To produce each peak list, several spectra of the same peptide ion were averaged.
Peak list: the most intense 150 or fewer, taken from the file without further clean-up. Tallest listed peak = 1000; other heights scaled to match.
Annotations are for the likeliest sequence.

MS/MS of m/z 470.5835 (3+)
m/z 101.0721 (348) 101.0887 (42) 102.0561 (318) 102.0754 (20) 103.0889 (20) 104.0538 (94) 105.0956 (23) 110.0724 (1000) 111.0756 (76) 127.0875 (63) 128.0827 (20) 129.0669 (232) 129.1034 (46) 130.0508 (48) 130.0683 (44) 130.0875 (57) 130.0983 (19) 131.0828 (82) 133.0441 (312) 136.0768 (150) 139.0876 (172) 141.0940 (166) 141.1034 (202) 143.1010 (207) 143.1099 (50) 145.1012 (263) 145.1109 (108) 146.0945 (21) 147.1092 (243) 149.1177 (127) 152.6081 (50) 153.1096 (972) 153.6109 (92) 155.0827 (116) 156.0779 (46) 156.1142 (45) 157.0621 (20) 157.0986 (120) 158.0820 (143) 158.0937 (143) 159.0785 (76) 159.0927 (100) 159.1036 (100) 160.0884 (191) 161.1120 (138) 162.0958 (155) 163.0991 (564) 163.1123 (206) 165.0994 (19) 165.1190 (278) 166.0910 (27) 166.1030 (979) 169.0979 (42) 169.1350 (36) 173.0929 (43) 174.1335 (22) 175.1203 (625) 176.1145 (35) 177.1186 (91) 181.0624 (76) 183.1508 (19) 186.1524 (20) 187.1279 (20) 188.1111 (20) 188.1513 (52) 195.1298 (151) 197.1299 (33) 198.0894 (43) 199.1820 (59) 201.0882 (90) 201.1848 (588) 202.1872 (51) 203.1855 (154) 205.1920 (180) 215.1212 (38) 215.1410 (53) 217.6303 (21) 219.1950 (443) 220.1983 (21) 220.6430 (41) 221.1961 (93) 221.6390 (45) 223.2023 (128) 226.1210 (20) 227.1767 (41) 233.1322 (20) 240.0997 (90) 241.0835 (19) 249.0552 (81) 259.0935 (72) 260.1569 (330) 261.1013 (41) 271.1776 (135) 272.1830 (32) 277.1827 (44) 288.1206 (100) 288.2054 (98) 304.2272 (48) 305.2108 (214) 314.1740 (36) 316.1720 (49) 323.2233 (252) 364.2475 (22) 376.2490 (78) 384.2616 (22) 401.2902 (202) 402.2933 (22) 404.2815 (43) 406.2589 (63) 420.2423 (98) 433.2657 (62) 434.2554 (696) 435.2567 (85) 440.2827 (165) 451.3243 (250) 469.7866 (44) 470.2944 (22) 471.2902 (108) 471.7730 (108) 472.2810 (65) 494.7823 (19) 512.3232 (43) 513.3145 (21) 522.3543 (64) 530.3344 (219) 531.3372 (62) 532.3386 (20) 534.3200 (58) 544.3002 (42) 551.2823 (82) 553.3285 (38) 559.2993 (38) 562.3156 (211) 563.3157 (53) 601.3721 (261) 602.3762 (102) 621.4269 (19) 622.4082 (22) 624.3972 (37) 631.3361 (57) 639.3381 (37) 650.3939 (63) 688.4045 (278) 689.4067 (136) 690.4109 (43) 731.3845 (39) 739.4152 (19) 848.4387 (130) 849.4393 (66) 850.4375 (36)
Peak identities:
175.1203 → y1
288.2054 → y2
401.2902 → y3
530.3344 → y4
601.3721 → y5
688.4045 → y6
848.4387 → y7
434.2554 → b1
562.3156 → b2
158.0937 → y1-NH3
271.1776 → y2-NH3
384.2616 → y3-NH3
512.3232 → y4-H2O
406.2589 → a1
534.3200 → a2
101.0721 → immonium Q
102.0561 → immonium E
133.0441 → immonium C(cam)
305.2108 → cleaved tag
102.0754 → immonium Q 13C
272.1830 → y2-NH3 13C
402.2933 → y3 13C
435.2567 → b1 13C
531.3372 → y4 13C
532.3386 → y4 13C2
563.3157 → b2 13C
602.3762 → y5 13C
689.4067 → y6 13C
690.4109 → y6 13C2
849.4393 → y7 13C
850.4375 → y7 13C2
Proposed peptide: [+304.2054]-EQC[+57.0215]SAELLR, probability 0.99
PTMs: an iTRAQ 8-plex tag on the N-terminus and carbamidomethylation on C3
Monoisotopic mass: 1408.7287 Da
Protein's organism: Escherichia coli

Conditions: Species: Escherichia coli. Fragmentation technique: HCD.